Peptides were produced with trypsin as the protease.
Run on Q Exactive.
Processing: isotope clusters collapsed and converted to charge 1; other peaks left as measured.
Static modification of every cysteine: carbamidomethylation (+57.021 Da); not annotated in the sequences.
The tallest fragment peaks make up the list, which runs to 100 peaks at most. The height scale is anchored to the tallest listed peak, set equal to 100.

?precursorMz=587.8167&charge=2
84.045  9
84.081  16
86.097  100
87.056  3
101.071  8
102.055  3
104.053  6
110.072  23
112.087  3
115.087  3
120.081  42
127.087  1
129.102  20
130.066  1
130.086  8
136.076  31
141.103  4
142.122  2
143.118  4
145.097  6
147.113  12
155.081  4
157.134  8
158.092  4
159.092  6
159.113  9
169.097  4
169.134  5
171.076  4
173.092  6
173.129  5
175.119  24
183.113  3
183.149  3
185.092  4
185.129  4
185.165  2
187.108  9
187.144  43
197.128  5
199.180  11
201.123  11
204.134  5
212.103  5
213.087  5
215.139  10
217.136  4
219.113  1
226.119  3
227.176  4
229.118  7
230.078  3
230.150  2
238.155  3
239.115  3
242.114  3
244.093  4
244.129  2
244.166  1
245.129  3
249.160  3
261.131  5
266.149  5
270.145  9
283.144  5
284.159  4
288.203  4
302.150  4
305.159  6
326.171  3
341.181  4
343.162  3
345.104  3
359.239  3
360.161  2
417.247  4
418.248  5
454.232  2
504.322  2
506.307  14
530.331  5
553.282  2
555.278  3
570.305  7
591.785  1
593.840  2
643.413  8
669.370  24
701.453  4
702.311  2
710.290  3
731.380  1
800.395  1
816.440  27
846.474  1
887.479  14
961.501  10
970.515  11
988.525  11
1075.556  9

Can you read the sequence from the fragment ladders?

The precursor at m/z 587.8167 with charge 2+ has a neutral mass of 1173.619 Da.

y ladder as read from the C-terminus, with water plus a proton (19.018) as the base:
y1 175.119: +156.101 = R
y2 288.203: +113.084 = L/I
y3 359.239: +71.036 = A
y4 506.307: +147.068 = F
y5 669.370: +163.063 = Y
y6 816.440: +147.070 = F
y7 887.479: +71.039 = A
y8 988.525: +101.046 = T
y9 1075.556: +87.031 = S
Mass difference, last y ion to MH+: 99.07 = V

The matching peptide is VSTAFYFALR; 1173.618 Da is its calculated mass. Note that the steps do not separate L from I.

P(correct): 0.99
Fragment ions: 86.097 immonium L/I | 112.087 immonium R-NH3 | 120.081 immonium F | 136.076 immonium Y | 145.097 internal TA-CO | 155.081 internal TA-H2O | 157.134 internal AL-CO | 158.092 y1-NH3 | 159.113 a2 | 169.097 b2-H2O | 173.092 internal TA | 175.119 y1 | 185.129 internal AL | 187.108 b2 | 219.113 internal AF | 270.145 b3-H2O | 288.203 y2 | 341.181 b4-H2O | 359.239 y3 | 506.307 y4 | 669.370 y5 | 816.440 y6 | 887.479 y7 | 970.515 y8-H2O | 988.525 y8 | 1075.556 y9